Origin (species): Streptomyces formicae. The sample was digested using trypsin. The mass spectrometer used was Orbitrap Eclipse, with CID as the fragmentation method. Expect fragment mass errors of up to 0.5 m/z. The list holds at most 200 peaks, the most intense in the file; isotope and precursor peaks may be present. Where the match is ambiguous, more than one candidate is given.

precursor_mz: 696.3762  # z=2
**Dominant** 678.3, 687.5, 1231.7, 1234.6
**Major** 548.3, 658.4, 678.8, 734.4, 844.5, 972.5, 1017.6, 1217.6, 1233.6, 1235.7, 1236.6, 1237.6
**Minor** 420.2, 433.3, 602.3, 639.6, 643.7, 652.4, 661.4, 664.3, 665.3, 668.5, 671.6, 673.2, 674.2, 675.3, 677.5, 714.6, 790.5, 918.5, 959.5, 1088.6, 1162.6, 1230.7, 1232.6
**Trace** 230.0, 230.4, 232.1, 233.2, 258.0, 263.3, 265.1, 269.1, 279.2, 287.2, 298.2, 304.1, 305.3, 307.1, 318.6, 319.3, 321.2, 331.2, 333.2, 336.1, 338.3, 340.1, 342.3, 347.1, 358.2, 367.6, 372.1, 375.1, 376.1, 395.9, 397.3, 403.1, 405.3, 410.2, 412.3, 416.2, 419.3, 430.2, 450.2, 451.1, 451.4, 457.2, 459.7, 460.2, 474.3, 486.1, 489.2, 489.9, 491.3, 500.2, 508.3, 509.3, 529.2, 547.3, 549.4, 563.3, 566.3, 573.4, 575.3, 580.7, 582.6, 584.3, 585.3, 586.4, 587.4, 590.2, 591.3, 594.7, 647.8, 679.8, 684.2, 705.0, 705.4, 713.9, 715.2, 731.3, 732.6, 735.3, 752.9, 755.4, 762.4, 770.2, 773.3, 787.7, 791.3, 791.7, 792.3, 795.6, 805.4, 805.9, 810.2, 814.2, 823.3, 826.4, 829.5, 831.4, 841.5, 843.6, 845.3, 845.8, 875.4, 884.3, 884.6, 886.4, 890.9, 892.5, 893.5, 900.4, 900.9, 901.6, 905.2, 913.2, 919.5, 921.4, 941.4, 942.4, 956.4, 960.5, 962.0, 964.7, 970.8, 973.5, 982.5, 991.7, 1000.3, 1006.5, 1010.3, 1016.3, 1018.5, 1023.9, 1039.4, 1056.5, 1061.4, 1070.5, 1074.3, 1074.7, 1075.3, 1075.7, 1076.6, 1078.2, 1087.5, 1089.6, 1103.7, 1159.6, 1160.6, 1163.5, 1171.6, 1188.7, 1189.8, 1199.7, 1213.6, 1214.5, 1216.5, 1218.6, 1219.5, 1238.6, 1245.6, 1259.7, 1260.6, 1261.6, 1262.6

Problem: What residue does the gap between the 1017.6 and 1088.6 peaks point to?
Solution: The spacing of 71.0 matches alanine (A), whose residue mass is 71.0.

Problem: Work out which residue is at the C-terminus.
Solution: Arginine, R.

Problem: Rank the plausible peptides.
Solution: {"[+304.2071]-QDLEQVAER": "90%"}

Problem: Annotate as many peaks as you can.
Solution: 304.1: y(2), 375.1: y(3), 376.1: y(3) iso1, 405.3: a(1), 433.3: b(1), 474.3: y(4), 548.3: b(2), 549.4: b(2) iso1, 584.3: y(5)-H2O, 585.3: y(5)-NH3, 602.3: y(5), 661.4: b(3), 687.5: precursor-H2O^2, 731.3: y(6), 790.5: b(4), 791.3: b(4) iso1, 844.5: y(7), 845.3: y(7) iso1, 918.5: b(5), 919.5: b(5) iso1, 959.5: y(8), 960.5: y(8) iso1, 1017.6: b(6), 1018.5: b(6) iso1, 1088.6: b(7), 1089.6: b(7) iso1, 1217.6: b(8), 1218.6: b(8) iso1

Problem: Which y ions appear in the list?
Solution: y2, y3, y4, y5, y6, y7 and y8.

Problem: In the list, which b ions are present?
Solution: b1, b2, b3, b4, b5, b6, b7 and b8.

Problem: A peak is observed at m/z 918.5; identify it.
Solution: Ion: b(5). m/z: 918.5. Corresponds to the first 5 residues (QDLEQ), charge 1+.